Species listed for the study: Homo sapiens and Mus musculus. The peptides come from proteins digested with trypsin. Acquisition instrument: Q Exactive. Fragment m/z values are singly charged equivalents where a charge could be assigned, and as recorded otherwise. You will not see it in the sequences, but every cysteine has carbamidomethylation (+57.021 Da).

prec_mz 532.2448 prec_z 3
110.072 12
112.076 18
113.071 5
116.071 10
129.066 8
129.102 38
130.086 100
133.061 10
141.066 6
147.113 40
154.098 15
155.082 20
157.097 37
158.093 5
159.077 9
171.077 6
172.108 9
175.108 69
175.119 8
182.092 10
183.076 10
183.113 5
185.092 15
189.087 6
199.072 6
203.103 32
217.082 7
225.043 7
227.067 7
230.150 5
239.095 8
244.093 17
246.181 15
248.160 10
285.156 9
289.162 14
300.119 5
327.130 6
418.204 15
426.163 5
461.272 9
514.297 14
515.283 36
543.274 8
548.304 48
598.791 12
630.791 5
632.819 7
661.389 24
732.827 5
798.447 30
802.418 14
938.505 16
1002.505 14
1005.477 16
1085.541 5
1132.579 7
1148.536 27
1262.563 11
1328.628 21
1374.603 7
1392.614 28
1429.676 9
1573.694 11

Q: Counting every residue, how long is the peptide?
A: Peptide length = 14 residues.

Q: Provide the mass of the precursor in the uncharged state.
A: Evaluating 3 × (m/z − 1.00728) gives 1593.713 Da.

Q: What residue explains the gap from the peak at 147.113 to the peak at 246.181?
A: Observed difference: 99.068. Matching residue: valine (V). Residue mass: 99.068.

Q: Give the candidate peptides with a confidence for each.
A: TTDQM(ox)GM(ox)HISSQVK (prob. 0.99)

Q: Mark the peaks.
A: y1-NH3 130.086; a2 175.108; y5 548.304; y1 147.113; y1-H2O 129.102; b2 203.103; y7 798.447; y12 1392.614; y6 661.389; y12-CH4SO 1328.628; int(DQ) 244.093; y9-CH4SO 938.505; b2-H2O 185.092; y2 246.181; y9 1002.505; H immonium 110.072; y4 461.272; y13-CH4SO 1429.676; int(TD) 217.082; y12-H2O 1374.603; int(TD-CO) 189.087; int(TD-H2O) 199.072; y11-NH3++ 630.791; y10-CH4SO 1085.541; b3-H2O 300.119

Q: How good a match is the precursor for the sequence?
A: Calculated m/z 532.2448 implies an error of -0.1 ppm.